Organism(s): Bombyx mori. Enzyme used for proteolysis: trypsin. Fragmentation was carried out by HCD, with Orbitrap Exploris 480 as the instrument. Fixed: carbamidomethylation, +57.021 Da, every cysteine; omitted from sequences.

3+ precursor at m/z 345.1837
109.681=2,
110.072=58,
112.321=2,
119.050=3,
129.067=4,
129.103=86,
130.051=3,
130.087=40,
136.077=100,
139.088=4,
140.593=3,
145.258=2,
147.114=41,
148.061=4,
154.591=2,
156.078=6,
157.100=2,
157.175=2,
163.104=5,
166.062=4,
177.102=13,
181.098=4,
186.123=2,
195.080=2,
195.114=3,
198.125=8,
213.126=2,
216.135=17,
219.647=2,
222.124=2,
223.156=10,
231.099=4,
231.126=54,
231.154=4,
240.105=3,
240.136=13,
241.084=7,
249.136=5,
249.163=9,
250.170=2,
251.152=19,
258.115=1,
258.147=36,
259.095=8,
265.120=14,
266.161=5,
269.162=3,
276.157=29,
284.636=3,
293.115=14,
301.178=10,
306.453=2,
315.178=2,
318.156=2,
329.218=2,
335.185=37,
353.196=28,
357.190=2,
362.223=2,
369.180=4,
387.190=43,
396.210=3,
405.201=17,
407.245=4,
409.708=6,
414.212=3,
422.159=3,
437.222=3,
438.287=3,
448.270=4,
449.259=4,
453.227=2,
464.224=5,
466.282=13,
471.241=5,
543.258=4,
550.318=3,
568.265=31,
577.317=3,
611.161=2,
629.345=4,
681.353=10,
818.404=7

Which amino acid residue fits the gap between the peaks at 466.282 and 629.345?
That is a gap of 163.063, so it matches tyrosine (Y) (residue mass 163.063).

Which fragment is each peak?
147.114 → y1 +K
276.157 → y2 +E
405.201 → y3 +E
568.265 → y4 +Y
284.636 → y4 2+
681.353 → y5 +L
818.404 → y6 +H
409.708 → y6 2+
216.135 → b2 +SK
353.196 → b3 +H
177.102 → b3 2+
466.282 → b4 +L
629.345 → b5 +Y
315.178 → b5 2+
129.103 → y1-H2O
130.087 → y1-NH3
258.147 → y2-H2O
387.190 → y3-H2O
198.125 → b2-H2O
335.185 → b3-H2O
448.270 → b4-H2O
449.259 → b4-NH3
438.287 → a4
223.156 → int. HL-CO
231.099 → int. EE-CO
241.084 → int. EE-H2O
251.152 → int. HL
259.095 → int. EE
265.120 → int. YE-CO
266.161 → int. KH
293.115 → int. YE
422.159 → int. YEE
543.258 → int. HLYE
110.072 → imm H
136.077 → imm Y

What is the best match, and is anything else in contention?
SKHLYEEK (very high, 99%)

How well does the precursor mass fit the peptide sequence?
The expected m/z is 345.1819, making the error +5.1 ppm.